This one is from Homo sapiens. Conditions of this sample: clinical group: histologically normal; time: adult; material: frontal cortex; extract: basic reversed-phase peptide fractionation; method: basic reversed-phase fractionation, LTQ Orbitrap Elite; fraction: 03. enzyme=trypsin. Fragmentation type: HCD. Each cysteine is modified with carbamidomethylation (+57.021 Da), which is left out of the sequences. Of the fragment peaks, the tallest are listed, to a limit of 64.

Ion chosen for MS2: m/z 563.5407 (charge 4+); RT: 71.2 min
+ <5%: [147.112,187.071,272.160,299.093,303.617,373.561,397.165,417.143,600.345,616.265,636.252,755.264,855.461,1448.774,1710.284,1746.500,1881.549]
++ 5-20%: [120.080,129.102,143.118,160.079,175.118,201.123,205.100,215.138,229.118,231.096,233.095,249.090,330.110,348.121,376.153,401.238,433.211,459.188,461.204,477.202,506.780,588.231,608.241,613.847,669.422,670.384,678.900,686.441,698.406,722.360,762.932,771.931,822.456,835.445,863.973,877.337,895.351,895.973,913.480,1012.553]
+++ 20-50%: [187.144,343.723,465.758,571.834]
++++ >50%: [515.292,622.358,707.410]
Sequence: MTDIM[Oxidation]TEGITIVEDINKRR
Confidence: confident
Mods: oxidation on M5; Backbone bonds with an ion: 14 of 18; From protein: Syntaxin-binding protein 1 (STXBP1, P61764); Residues: 47-65; Species: Homo sapiens; Neutral mass: 2250.134 Da; Residues whose order the peaks leave open: M1-T2, I15-R18
Fragment ions:
m/z 175.118: y1
m/z 187.071: internal-EG
m/z 187.144: internal-IT-CO
m/z 201.123: internal-DI-CO
m/z 205.100: a2
m/z 215.138: internal-IT
m/z 229.118: internal-DI
m/z 231.096: internal-TE
m/z 233.095: b2
m/z 249.090: internal-M[Oxidation]T
m/z 272.160: internal-GIT
m/z 330.110: b3-H2O
m/z 343.723: y5++
m/z 348.121: b3
m/z 376.153: internal-DIM[Oxidation]
m/z 401.238: y6++
m/z 433.211: a4
m/z 461.204: b4
m/z 465.758: y7++
m/z 477.202: internal-TDIM[Oxidation]
m/z 506.780: y8-NH3++
m/z 515.292: y8++
m/z 571.834: y9++
m/z 608.241: b5
m/z 613.847: y10-NH3++
m/z 622.358: y10++
m/z 670.384: y11-NH3++
m/z 678.900: y11++
m/z 686.441: y5
m/z 698.406: y12-H2O++
m/z 707.410: y12++
m/z 762.932: y13-H2O++
m/z 771.931: y13++
m/z 822.456: y14++
m/z 863.973: y15-CH4SO++
m/z 877.337: b8-H2O
m/z 895.351: b8
m/z 895.973: y15++
m/z 913.480: y7-NH3
m/z 1012.553: y8-NH3